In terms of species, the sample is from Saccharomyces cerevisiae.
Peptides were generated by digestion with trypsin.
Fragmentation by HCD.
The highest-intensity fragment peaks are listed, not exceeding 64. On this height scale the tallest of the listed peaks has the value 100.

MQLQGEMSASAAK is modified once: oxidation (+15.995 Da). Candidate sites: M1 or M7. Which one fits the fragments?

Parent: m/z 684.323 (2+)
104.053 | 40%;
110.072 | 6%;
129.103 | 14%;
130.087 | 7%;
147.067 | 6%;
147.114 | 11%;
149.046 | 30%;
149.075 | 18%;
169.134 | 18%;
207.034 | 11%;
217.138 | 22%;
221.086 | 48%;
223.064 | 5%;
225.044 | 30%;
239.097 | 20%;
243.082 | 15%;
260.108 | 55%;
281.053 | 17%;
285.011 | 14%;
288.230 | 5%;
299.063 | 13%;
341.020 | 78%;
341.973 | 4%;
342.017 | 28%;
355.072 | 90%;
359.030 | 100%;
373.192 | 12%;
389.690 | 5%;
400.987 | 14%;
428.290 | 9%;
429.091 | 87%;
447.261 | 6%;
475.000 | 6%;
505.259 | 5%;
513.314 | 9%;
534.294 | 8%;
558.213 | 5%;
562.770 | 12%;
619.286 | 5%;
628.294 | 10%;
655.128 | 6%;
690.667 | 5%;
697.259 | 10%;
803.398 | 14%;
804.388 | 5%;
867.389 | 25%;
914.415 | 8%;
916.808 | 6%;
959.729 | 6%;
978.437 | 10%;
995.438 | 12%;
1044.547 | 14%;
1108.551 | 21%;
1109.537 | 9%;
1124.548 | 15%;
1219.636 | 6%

Assigned site M7: MQLQGEM(ox)SASAAK. Agreement with b(2) at 260.108, y(9) at 867.389 and y(11) at 1108.551 is found for M7 but not for M1.

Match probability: 99%
What each peak is: 147.114 y(1) +K, 447.261 y(5), 534.294 y(6) +S, 867.389 y(9) +GEM(ox), 995.438 y(10) +Q, 1108.551 y(11) +L, 260.108 b(2) +MQ, 373.192 b(3) +L, 129.103 y(1)-H2O, 130.087 y(1)-NH3, 803.398 y(9)-CH4SO, 978.437 y(10)-NH3, 243.082 b(2)-NH3, 104.053 imm. M